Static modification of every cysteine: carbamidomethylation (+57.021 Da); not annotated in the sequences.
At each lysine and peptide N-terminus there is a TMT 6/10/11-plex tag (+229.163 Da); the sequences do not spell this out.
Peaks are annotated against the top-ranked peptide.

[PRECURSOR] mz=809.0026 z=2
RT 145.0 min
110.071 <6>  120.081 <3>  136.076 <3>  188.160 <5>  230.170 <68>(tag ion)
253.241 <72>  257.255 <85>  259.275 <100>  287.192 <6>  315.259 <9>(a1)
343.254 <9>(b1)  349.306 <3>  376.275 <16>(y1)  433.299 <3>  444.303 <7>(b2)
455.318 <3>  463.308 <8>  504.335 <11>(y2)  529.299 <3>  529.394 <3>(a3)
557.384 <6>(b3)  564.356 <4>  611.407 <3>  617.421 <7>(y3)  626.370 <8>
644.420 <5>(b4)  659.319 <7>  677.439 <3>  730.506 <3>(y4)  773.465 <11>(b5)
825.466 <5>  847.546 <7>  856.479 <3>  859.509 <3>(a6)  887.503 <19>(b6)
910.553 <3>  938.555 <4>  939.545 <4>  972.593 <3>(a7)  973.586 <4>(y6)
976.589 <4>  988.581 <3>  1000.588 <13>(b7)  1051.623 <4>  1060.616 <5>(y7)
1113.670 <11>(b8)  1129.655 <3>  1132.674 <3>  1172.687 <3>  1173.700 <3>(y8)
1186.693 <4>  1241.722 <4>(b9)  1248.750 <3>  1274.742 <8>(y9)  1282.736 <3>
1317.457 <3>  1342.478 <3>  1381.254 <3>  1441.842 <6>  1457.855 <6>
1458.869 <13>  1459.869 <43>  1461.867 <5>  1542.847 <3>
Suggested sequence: ITLSENLIQK
Est. probability: 0.99
Molecular formula: C67[13C]8H131N15[15N]2O21 | Share of listed intensity explained: 33% | Backbone bonds with an ion: 9 of 9 | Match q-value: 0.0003 | Observed mass: 1615.991 Da | Stretches of unproven order: none

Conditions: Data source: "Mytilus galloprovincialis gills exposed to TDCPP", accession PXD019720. The sample material stems from Mytilus galloprovincialis. Conditions of this sample: run type: fraction series; material: gills; mixed conditions: control, solvent control (acetone) and TDCPP 10 µg/L at 7 and 28 days; extract: high pH reversed-phase peptide fraction; fraction: fraction 6. Cleaved with trypsin. Source instrument: LTQ Orbitrap Elite.